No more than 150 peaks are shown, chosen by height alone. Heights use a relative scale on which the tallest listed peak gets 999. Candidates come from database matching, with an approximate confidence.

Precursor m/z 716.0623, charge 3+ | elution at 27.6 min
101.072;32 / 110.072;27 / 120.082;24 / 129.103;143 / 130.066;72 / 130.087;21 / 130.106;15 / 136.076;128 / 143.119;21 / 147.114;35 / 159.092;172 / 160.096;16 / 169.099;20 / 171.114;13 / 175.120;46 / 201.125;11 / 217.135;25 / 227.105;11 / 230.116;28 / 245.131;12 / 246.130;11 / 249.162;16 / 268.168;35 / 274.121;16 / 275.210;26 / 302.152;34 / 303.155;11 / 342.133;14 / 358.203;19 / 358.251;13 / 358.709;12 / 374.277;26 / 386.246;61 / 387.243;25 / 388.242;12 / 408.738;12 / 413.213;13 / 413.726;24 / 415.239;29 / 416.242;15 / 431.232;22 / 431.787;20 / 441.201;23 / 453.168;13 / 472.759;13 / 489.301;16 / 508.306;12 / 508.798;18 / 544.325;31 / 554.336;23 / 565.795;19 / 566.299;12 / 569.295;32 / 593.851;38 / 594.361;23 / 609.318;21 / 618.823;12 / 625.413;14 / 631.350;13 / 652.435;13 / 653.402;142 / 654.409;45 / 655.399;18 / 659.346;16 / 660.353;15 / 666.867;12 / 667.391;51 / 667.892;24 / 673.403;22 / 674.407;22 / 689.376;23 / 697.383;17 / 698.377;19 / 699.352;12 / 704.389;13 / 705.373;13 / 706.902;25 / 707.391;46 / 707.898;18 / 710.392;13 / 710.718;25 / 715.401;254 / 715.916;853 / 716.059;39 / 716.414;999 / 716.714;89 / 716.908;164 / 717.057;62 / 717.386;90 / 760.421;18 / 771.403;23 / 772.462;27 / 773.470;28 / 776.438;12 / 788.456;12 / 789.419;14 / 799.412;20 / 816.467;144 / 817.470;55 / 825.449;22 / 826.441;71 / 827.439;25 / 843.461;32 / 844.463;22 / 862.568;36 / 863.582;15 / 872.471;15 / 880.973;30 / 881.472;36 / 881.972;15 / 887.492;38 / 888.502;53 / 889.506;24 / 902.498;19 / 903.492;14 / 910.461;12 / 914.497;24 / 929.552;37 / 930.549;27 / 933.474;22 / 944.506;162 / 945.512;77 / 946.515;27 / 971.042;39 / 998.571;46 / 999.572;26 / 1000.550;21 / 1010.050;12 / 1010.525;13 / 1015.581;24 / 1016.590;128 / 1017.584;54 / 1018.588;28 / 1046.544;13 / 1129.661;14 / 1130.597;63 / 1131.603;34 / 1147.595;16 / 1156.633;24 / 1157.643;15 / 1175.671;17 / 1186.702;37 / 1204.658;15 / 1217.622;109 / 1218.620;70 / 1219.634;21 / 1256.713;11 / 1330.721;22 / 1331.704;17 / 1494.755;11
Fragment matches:
147.11  y1 +K
275.21  y2 +K
374.28  y3 +V
489.30  y4 +D
358.20  y6^2 +PE
843.46  y7 +Q
944.51  y8 +T
472.76  y8^2
1130.60  y9 +W
565.80  y9^2
1217.62  y10 +S
609.32  y10^2
1330.72  y11 +L
880.97  y15^2
386.25  b4
554.34  b6 +PA
653.40  b7 +V
816.47  b8 +Y
408.74  b8^2
929.55  b9 +L
1016.59  b10 +S
508.80  b10^2
1000.55  b18^2
129.10  y1-H2O
130.09  y1-NH3
697.38  y6-H2O
698.38  y6-NH3
825.45  y7-H2O
826.44  y7-NH3
413.73  y7-NH3^2
872.47  y15-NH3^2
998.57  b10-H2O
707.39  b13-H2O^2
710.39  precursor-NH3^3
716.06  precursor^3
143.12  internal GI-CO
169.10  internal PA
171.11  internal GI
201.13  internal LS
227.11  internal PE
230.12  internal TQ
268.17  internal GIP
274.12  internal SW
342.13  internal PED
431.23  internal PAVY
441.20  internal PEDV
569.30  internal PEDVK
631.35  internal PAVYLS
101.07  imm(Q)
136.08  imm(Y)
159.09  imm(W)
130.11  y1-H2O isotope
160.10  imm(W) isotope
566.30  y9^2 isotope
654.41  b7 isotope
707.90  b13-H2O^2 isotope
817.47  b8 isotope
827.44  y7-NH3 isotope
844.46  y7 isotope
881.47  y15^2 isotope
881.97  y15^2 2nd isotope
930.55  b9 isotope
945.51  y8 isotope
946.52  y8 2nd isotope
999.57  b10-H2O isotope
1131.60  y9 isotope
1218.62  y10 isotope
Plausible peptides:
1) KSGIPAVYLSWTQPEDVKK [0.99]
Mods: none
Elemental formula: C99H156N24O29
Theoretical neutral mass: 2145.1470 Da
Error: +8.4 ppm
Matched intensity: 40%
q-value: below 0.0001
Source protein: ABC transporter periplasmic binding domain protein (DEACI_0593, A0A8S0XV21)
Location: 142-160
Organism: Acididesulfobacillus acetoxydans
Neutral mass: 2145.165 Da
Residues whose order the peaks leave open: K1-I4, P5-A6, P14-E15

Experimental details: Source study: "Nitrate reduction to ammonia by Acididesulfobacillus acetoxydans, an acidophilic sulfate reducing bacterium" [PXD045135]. Sample origin: Acididesulfobacillus acetoxydans. Recorded for this sample: strain: DSM 29876; material: cells; medium: anoxic basal medium with glycerol and yeast extract; time: mid-exponential phase; treatment: nitrate as electron acceptor (20 mM nitrate). Protease: trypsin. The fragmentation method was HCD, and the measurements were made on Orbitrap Exploris 480.